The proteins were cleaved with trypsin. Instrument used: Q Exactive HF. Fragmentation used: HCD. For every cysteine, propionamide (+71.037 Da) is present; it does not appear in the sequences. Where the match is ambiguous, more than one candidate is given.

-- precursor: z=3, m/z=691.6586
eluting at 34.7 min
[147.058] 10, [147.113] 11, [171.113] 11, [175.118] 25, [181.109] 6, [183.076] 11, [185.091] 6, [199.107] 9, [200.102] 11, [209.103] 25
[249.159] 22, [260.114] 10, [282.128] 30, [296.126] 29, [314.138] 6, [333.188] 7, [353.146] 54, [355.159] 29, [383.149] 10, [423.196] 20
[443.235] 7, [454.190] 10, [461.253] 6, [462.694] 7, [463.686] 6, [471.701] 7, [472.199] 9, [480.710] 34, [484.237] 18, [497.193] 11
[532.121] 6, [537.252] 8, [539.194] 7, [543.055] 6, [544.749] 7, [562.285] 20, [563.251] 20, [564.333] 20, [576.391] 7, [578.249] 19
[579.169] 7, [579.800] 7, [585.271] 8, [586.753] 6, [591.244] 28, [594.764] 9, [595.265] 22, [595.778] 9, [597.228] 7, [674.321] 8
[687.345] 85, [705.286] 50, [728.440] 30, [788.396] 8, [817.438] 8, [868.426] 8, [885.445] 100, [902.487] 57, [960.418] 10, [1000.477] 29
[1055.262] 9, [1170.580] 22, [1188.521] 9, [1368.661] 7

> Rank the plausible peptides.
HACAHNPTGIDPTPEQWK - firm

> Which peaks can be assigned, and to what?
y7	885.445
y5	687.345
b6 2+	353.146
b6	705.286
b9 2+	480.710
a3	355.159
b5 2+	296.126
y8	1000.477
b5	591.244
b2	209.103
y10	1170.580
a5	563.251
internal PTGID	484.237
internal CAHN	497.193
y1	147.113
internal GI	171.113
b3-H2O 2+	183.076
b4	454.190
b3	383.149
b9	960.418
internal PT	199.107
b9-NH3 2+	472.199
b11	1188.521
b11 2+	594.764
y6	788.396
y7-NH3	868.426
b10 2+	537.252
y2	333.188
y12	1368.661
y7 2+	443.235
b9-H2O 2+	471.701
y3	461.253
a2	181.109

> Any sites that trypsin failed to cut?
No, none.

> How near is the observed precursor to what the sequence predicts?
The calculated value is m/z 691.6584, and the resulting error is +0.3 ppm.